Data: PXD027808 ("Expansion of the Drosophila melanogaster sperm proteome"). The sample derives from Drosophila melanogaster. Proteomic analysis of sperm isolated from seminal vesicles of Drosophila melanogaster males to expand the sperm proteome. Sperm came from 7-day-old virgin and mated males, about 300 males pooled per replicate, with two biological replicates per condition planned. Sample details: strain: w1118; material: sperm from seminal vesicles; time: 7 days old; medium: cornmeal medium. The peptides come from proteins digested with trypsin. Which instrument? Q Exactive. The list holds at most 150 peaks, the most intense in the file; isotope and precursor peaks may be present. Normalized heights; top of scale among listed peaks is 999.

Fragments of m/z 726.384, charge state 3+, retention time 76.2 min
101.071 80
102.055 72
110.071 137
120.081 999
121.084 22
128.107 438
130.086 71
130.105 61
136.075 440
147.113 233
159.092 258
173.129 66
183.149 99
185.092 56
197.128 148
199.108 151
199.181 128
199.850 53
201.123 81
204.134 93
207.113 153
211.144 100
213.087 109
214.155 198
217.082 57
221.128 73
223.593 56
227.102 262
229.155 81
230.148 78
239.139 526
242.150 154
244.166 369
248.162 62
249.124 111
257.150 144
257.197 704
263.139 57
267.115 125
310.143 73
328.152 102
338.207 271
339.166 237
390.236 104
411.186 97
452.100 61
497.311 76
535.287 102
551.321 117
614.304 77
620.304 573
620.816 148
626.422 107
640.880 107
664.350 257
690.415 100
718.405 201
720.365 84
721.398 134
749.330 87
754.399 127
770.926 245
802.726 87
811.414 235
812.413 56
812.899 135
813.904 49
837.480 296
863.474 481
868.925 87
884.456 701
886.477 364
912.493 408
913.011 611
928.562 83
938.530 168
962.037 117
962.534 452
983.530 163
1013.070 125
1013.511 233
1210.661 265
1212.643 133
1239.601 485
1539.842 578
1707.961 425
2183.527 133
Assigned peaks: 147.113 -> y1 +K | 248.162 -> y2 +T | 664.350 -> y6 | 811.414 -> y7 +F | 1013.511 -> y9 +TT | 1239.601 -> y11 +PE | 620.304 -> y11^2 | 230.148 -> b2 +TK | 690.415 -> b6 | 837.480 -> b7 +F | 938.530 -> b8 +T | 130.086 -> y1-17 | 884.456 -> y16-17^2 | 390.236 -> int YIL | 102.055 -> imm(E) | 120.081 -> imm(F) | 136.075 -> imm(Y) | 121.084 -> imm(F) iso1 | 812.413 -> y7 iso1
Likeliest peptide: TKYILAFTPETTFTSEVTK, very high
Mods: none
Chemical formula: C101H157N21O32
Matched intensity: 30%
Cleavages seen: 9 of 18
Source protein: ABC transporter domain-containing protein (Dmel\CG1801, Q9VRG5)
Location: 83-101
Protein's organism: Drosophila melanogaster
Neutral mass: 2176.130 Da
Order not fixed by the main ion series: T1-K2, Y3-A6, P9-E10, T14-V17